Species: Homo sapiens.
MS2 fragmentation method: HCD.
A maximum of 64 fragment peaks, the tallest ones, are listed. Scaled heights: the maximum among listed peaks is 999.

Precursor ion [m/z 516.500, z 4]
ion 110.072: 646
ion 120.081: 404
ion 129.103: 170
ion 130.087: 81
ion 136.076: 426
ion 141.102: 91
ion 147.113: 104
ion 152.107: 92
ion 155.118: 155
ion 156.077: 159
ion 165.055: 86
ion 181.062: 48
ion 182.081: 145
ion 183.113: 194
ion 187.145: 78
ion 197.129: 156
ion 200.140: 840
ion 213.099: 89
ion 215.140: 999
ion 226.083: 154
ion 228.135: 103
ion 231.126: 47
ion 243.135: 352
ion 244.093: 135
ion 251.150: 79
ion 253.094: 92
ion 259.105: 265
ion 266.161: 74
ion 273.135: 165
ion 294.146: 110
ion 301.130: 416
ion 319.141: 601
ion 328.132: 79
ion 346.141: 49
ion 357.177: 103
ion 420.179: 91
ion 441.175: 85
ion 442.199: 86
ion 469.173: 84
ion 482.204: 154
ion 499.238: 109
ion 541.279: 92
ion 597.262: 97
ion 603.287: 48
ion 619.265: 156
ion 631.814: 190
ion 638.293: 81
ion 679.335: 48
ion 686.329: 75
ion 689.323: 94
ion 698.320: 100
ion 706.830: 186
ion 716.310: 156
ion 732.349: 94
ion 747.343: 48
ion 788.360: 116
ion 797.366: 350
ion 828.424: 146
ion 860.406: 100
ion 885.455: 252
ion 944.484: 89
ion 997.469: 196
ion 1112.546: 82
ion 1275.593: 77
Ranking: {"LENITDDHKHQIHYHY": "99%"}
Modifications: none; Monoisotopic mass: 2061.9657 Da; Intensity explained: 60%; From protein: Interferon-induced protein with tetratricopeptide repeats 5 (IFIT5, Q13325); Position in protein: 367-382; Order taken from the database: L1-E2, T5-D6, H8-K9
Annotated peaks:
ion 110.072: 646 (immonium H)
ion 120.081: 404 (?)
ion 129.103: 170 (?)
ion 130.087: 81 (?)
ion 136.076: 426 (immonium Y)
ion 141.102: 91 (?)
ion 147.113: 104 (?)
ion 152.107: 92 (?)
ion 155.118: 155 (?)
ion 156.077: 159 (?)
ion 165.055: 86 (?)
ion 181.062: 48 (?)
ion 182.081: 145 (y1)
ion 183.113: 194 (?)
ion 187.145: 78 (?)
ion 197.129: 156 (?)
ion 200.140: 840 (NI-CO internal)
ion 213.099: 89 (?)
ion 215.140: 999 (a2)
ion 226.083: 154 (EN-H2O internal)
ion 228.135: 103 (NI internal)
ion 231.126: 47 (?)
ion 243.135: 352 (b2)
ion 244.093: 135 (EN internal)
ion 251.150: 79 (IH internal)
ion 253.094: 92 (DH internal)
ion 259.105: 265 (?)
ion 266.161: 74 (HK internal)
ion 273.135: 165 (?)
ion 294.146: 110 (?)
ion 301.130: 416 (y2-H2O)
ion 319.141: 601 (y2)
ion 328.132: 79 (?)
ion 346.141: 49 (?)
ion 357.177: 103 (b3)
ion 420.179: 91 (?)
ion 441.175: 85 (?)
ion 442.199: 86 (?)
ion 469.173: 84 (?)
ion 482.204: 154 (y3)
ion 499.238: 109 (y7^2)
ion 541.279: 92 (?)
ion 597.262: 97 (?)
ion 603.287: 48 (?)
ion 619.265: 156 (y4)
ion 631.814: 190 (y9^2)
ion 638.293: 81 (?)
ion 679.335: 48 (?)
ion 686.329: 75 (b6)
ion 689.323: 94 (y10^2)
ion 698.320: 100 (?)
ion 706.830: 186 (?)
ion 716.310: 156 (?)
ion 732.349: 94 (y5)
ion 747.343: 48 (?)
ion 788.360: 116 (y12-H2O^2)
ion 797.366: 350 (y12^2)
ion 828.424: 146 (?)
ion 860.406: 100 (y6)
ion 885.455: 252 (?)
ion 944.484: 89 (?)
ion 997.469: 196 (y7)
ion 1112.546: 82 (?)
ion 1275.593: 77 (?)